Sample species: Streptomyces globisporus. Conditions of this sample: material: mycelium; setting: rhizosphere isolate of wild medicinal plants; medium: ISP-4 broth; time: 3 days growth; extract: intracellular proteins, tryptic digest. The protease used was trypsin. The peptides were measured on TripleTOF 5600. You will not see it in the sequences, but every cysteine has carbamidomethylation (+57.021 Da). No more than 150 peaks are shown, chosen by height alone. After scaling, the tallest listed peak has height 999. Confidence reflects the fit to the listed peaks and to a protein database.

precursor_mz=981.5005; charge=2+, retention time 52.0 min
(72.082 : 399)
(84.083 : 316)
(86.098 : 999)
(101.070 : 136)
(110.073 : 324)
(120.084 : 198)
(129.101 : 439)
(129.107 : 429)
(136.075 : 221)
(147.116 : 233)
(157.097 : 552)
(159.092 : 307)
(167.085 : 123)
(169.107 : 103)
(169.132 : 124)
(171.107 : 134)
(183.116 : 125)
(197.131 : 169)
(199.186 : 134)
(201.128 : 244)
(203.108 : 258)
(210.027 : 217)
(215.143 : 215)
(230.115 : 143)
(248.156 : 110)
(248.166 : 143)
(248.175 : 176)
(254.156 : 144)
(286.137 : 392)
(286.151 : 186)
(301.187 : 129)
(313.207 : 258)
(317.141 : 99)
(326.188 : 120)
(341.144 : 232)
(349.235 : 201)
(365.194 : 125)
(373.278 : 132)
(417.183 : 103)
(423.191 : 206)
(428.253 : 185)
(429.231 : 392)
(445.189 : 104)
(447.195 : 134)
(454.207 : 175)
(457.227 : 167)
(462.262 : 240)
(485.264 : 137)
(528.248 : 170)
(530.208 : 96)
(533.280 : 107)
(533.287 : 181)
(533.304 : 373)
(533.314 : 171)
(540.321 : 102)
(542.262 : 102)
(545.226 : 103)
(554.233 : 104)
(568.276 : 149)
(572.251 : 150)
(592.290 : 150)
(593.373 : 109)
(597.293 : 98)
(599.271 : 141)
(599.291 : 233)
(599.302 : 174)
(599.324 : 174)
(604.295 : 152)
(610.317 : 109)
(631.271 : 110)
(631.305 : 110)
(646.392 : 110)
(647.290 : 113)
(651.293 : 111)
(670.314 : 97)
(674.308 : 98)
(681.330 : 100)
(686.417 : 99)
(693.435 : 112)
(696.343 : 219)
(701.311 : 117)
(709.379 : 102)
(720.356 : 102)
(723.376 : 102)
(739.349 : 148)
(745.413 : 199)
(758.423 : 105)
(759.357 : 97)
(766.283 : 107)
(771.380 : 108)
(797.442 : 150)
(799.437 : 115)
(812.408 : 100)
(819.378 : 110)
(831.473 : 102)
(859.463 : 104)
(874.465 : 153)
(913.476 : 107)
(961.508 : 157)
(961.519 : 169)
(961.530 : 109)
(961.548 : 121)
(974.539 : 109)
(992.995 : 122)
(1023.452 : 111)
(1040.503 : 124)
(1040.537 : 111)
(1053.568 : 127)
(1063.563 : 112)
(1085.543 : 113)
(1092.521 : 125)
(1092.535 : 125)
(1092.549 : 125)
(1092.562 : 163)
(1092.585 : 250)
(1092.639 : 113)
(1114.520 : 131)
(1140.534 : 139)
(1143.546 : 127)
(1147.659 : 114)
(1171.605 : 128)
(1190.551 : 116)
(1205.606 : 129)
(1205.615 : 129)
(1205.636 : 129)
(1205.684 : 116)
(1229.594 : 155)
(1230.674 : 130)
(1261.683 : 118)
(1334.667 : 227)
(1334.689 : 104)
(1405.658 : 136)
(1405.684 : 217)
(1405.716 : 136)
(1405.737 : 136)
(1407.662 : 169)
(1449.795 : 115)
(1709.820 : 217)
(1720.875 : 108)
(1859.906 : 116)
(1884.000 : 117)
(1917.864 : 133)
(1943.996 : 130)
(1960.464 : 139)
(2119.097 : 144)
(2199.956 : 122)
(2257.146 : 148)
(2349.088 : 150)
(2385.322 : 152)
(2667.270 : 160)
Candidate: GVELGTAELMSEVIADVTK
Assignment confidence: 99%
Modified residues: none
Calculated mass: 1961.0027 Da
Intensity explained: 20%
Source protein: Glycerol-3-phosphate dehydrogenase [NAD(P)+] (gpsA, A0ABM9GP69)
Protein positions: 110-128
Observed mass: 1960.986 Da
Order taken from the database: G1-V2, L4-T6, S11-I14, D16-V17, T18-K19
Peak annotations: Imm-V (72.082), Imm-L/I (86.098), a2 (129.101), b2 (157.097), y2 (248.156), b3 (286.137), int. SEVI (429.231), y4 (462.262), y5 (533.287), b7-H2O (610.317), b8-H2O (739.349), y9 (961.519), y10 (1092.562), y11 (1205.636), y12 (1334.667), y13 (1405.716)